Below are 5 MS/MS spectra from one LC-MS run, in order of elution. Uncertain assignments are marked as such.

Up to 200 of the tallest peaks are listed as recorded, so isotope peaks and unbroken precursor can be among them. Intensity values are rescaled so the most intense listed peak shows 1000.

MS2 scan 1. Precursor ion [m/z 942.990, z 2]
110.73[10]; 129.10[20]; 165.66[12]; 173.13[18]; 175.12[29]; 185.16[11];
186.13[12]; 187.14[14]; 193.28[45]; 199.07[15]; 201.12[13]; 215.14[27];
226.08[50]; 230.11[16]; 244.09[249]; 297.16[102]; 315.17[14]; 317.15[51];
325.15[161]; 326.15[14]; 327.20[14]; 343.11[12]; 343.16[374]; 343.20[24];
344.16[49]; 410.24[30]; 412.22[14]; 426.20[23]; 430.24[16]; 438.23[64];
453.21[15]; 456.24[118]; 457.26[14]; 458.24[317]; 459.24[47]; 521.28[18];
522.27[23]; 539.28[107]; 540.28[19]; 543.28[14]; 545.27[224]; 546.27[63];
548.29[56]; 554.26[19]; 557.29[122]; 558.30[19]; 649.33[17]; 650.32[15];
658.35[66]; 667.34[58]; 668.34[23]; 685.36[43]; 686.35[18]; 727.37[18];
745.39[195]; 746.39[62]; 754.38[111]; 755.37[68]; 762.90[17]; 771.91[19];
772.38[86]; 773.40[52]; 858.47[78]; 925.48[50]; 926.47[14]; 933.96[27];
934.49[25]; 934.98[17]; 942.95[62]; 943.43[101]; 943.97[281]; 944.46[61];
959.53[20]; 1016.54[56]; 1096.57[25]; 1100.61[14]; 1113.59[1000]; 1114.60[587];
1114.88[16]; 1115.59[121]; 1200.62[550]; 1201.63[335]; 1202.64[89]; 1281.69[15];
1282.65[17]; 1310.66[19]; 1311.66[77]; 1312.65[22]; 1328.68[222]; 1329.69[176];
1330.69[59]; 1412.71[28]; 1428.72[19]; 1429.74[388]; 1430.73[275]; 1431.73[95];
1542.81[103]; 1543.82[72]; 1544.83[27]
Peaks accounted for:
175.12  y1 +R
458.24  y4 +PGE
545.27  y5 +S
658.35  y6 +L
745.39  y7 +S
858.47  y8 +L
959.53  y9 +T
1016.54  y10 +G
1113.59  y11 +P
557.29  y11 2+
1200.62  y12 +S
1328.68  y13 +Q
1429.74  y14 +T
1542.81  y15 +L
771.91  y15 2+
1096.57  y11-NH3
1310.66  y13-H2O
1311.66  y13-NH3
1412.71  y14-NH3
762.90  y15-H2O 2+
215.14  a2
173.13  internal-LS-CO
201.12  internal-LS
230.11  internal-TQ
317.15  internal-TQS
343.16  internal-SPGT
456.24  internal-PGTLS
344.16  internal-SPGT isotope
459.24  y4 isotope
546.27  y5 isotope
746.39  y7 isotope
1114.60  y11 isotope
1201.63  y12 isotope
1202.64  y12 2nd isotope
1329.69  y13 isotope
1330.69  y13 2nd isotope
1430.73  y14 isotope
1431.73  y14 2nd isotope
1543.82  y15 isotope
1544.83  y15 2nd isotope
First choice: EIVLTQSPGTLSLSPGER selected as M+1
Posterior probability: 90%

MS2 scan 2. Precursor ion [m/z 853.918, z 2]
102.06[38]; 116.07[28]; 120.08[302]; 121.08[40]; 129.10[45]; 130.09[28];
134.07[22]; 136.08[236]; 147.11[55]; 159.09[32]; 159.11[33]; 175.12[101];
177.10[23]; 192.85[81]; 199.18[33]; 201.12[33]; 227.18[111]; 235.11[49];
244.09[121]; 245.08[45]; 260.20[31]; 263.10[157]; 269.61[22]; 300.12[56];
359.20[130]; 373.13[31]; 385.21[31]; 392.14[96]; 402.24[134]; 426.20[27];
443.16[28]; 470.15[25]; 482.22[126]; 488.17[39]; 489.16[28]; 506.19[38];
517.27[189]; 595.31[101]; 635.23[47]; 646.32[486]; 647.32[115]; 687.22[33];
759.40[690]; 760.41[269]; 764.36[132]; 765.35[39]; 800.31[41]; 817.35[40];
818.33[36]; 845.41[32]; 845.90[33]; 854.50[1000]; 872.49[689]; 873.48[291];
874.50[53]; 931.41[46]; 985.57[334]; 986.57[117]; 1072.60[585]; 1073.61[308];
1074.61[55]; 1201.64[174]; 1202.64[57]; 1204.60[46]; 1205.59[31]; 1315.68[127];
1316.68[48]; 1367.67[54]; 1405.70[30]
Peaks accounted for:
175.12  y1 +R
402.24  y3 +NI
517.27  y4 +D
646.32  y5 +E
759.40  y6 +L
872.49  y7 +L
985.57  y8 +L
1072.60  y9 +S
1201.64  y10 +E
1315.68  y11 +N
263.10  b2 +FD
392.14  b3 +E
506.19  b4 +N
635.23  b5 +E
385.21  y3-NH3
489.16  b4-NH3
817.35  b7-H2O
818.33  b7-NH3
931.41  b8-NH3
235.11  a2
845.41  precursor-NH3 2+
199.18  internal-LL-CO
201.12  internal-SL
227.18  internal-LL
244.09  internal-EN
245.08  internal-DE
373.13  internal-ENE
488.17  internal-DENE
102.06  E immonium
120.08  F immonium
121.08  F immonium isotope
647.32  y5 isotope
760.41  y6 isotope
1073.61  y9 isotope
1074.61  y9 2nd isotope
1202.64  y10 isotope
1316.68  y11 isotope
First choice: FDENESLLLEDNIR
Posterior probability: 99%

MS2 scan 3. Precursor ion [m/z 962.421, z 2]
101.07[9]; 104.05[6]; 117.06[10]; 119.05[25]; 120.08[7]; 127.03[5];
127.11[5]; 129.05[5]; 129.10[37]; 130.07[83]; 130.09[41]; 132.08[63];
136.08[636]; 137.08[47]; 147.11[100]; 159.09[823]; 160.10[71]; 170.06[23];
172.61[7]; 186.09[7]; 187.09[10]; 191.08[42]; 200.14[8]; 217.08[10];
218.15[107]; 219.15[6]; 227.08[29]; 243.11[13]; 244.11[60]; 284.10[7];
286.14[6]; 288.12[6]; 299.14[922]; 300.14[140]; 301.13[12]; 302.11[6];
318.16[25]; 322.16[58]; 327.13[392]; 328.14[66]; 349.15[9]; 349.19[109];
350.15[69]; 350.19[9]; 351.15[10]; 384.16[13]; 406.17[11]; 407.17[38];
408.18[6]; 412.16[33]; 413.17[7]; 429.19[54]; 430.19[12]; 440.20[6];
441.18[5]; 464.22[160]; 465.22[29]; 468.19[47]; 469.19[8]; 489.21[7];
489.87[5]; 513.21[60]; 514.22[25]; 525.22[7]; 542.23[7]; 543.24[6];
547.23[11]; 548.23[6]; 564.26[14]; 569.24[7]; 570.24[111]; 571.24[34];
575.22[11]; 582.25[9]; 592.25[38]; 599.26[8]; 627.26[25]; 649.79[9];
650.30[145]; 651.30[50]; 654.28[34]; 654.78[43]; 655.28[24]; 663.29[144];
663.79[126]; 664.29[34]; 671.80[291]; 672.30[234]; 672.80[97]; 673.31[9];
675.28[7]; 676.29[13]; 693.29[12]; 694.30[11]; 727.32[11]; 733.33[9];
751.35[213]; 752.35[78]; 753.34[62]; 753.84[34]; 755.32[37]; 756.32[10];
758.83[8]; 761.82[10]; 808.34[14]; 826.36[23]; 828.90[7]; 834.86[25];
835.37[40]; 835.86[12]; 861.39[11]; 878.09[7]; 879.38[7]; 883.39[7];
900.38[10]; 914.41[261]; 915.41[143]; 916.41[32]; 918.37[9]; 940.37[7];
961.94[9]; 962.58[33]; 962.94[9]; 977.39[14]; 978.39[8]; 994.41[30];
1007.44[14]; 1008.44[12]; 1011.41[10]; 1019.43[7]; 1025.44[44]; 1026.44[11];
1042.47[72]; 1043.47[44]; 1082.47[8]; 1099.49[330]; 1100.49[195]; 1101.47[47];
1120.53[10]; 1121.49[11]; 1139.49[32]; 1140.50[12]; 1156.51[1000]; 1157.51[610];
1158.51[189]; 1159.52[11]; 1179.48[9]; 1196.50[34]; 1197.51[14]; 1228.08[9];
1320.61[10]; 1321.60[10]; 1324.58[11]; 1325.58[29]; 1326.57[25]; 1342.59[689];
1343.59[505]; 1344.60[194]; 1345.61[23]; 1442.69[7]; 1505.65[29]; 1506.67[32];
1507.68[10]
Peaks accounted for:
147.11  y1 +K
218.15  y2 +A
349.19  y3 +M
464.22  y4 +D
650.30  y5 +W
751.35  y6 +T
914.41  y7 +Y
1042.47  y8 +Q
1099.49  y9 +G
1156.51  y10 +G
1342.59  y11 +W
671.80  y11 2+
1505.65  y12 +Y
753.34  y12 2+
834.86  y13 2+ +Y
129.10  y1-H2O
130.09  y1-NH3
200.14  y2-H2O
733.33  y6-H2O
1025.44  y8-NH3
1082.47  y9-NH3
1139.49  y10-NH3
1324.58  y11-H2O
1325.58  y11-NH3
663.29  y11-NH3 2+
826.36  y13-NH3 2+
564.26  b4-H2O
808.34  b6-NH3
186.09  internal-GQ
243.11  internal-GGQ
244.11  internal-WG
299.14  internal-YY-CO
301.13  internal-WGG
302.11  internal-WD
322.16  internal-YW-CO
327.13  internal-YY
350.15  internal-YW
406.17  internal-GGQY
407.17  internal-YWG
429.19  internal-WGGQ
513.21  internal-YYW
570.24  internal-YYWG
101.07  Q immonium
104.05  M immonium
136.08  Y immonium
159.09  W immonium
137.08  Y immonium isotope
160.10  W immonium isotope
219.15  y2 isotope
300.14  internal-YY-CO isotope
328.14  internal-YY isotope
350.19  y3 isotope
351.15  internal-YW isotope
408.18  internal-YWG isotope
430.19  internal-WGGQ isotope
514.22  internal-YYW isotope
571.24  internal-YYWG isotope
651.30  y5 isotope
663.79  y11-NH3 2+ isotope
664.29  y11-NH3 2+ 2nd isotope
672.30  y11 2+ isotope
672.80  y11 2+ 2nd isotope
673.31  y11 2+ 3rd isotope
752.35  y6 isotope
753.84  y12 2+ isotope
835.37  y13 2+ isotope
835.86  y13 2+ 2nd isotope
915.41  y7 isotope
916.41  y7 2nd isotope
1026.44  y8-NH3 isotope
1043.47  y8 isotope
1100.49  y9 isotope
1140.50  y10-NH3 isotope
1157.51  y10 isotope
1158.51  y10 2nd isotope
1159.52  y10 3rd isotope
1343.59  y11 isotope
1344.60  y11 2nd isotope
1345.61  y11 3rd isotope
First choice: (ac)-GRYYWGGQYTWDMAK
Posterior probability: 90%

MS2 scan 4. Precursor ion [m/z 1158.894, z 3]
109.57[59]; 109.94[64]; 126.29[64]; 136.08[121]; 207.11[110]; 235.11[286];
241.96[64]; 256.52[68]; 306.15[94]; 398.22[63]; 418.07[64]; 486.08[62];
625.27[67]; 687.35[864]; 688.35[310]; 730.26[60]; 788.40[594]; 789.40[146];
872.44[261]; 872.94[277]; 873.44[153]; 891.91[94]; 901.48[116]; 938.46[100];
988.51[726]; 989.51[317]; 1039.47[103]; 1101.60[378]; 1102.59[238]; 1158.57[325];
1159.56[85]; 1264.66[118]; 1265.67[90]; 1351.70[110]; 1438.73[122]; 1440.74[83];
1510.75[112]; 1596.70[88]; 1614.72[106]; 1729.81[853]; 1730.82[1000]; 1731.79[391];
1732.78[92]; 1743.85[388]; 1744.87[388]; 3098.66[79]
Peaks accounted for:
687.35  y5
788.40  y6 +T
901.48  y7 +L
988.51  y8 +S
1101.60  y9 +L
1264.66  y10 +Y
1351.70  y11 +S
1438.73  y12 +S
1743.85  y15 +YAA
872.44  y15 2+
1731.79  b16
207.11  internal-YA-CO
235.11  internal-YA
306.15  internal-YAA
136.08  Y immonium
688.35  y5 isotope
872.94  y15 2+ isotope
873.44  y15 2+ 2nd isotope
989.51  y8 isotope
1102.59  y9 isotope
1265.67  y10 isotope
1732.78  b16 isotope
1744.87  y15 isotope
First choice: (carb)-NTGVETTTPSKQSN(deam)NKYAASSYLSLTPEQWK
Posterior probability: 30%
Not ruled out: (carb)-NTGVETTTPSKQSNN(deam)KYAASSYLSLTPEQWK (confidence 20%); (carb)-NTGVETTTPSKQ(deam)SNNKYAASSYLSLTPEQWK (confidence 15%); (carb)-N(deam)TGVETTTPSKQSNNKYAASSYLSLTPEQWK (confidence 15%); anything else (confidence 20%)
Same sequence; the site is what is uncertain.

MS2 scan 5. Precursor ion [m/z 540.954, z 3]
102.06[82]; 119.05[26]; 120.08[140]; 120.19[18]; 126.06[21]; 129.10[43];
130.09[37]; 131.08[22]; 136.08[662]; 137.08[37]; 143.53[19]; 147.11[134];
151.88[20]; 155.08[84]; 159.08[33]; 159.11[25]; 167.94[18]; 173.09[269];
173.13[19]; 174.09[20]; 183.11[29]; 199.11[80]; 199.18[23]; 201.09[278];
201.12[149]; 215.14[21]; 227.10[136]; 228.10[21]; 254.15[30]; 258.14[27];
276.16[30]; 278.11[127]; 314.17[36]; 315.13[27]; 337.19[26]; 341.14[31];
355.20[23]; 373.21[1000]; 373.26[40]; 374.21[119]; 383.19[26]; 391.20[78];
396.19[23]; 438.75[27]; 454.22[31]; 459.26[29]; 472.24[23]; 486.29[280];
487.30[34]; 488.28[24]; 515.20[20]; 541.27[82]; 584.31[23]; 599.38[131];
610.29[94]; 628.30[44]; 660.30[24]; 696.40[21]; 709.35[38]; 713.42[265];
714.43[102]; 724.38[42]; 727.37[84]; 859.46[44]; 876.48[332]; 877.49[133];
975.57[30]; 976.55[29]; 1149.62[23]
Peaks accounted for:
147.11  y1 +K
276.16  y2 +E
373.21  y3 +P
486.29  y4 +L
599.38  y5 +L
713.42  y6 +N
876.48  y7 +Y
438.75  y7 2+
975.57  y8 +V
488.28  y8 2+
1149.62  y10 +SS
201.09  b2 +AE
314.17  b3 +L
472.24  b5 +SA
129.10  y1-H2O
130.09  y1-NH3
258.14  y2-H2O
355.20  y3-H2O
696.40  y6-NH3
859.46  y7-NH3
383.19  b4-H2O
454.22  b5-H2O
628.30  b7-H2O
727.37  b8-H2O
173.09  a2
131.08  internal-SA-CO
159.08  internal-SA
173.13  internal-LS-CO
183.11  internal-LS-H2O
199.11  internal-PE-CO
201.12  internal-LS
227.10  internal-PE
278.11  internal-YN
391.20  internal-YNL
102.06  E immonium
136.08  Y immonium
137.08  Y immonium isotope
174.09  a2 isotope
374.21  y3 isotope
487.30  y4 isotope
714.43  y6 isotope
877.49  y7 isotope
First choice: AELSASSVYNLLPEK
Posterior probability: 99%

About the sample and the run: organism=Homo sapiens. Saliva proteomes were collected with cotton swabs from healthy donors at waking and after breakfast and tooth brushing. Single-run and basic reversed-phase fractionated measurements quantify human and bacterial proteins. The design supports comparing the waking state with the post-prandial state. Sample conditions: material: saliva; clinical group: healthy. Frag. method: HCD.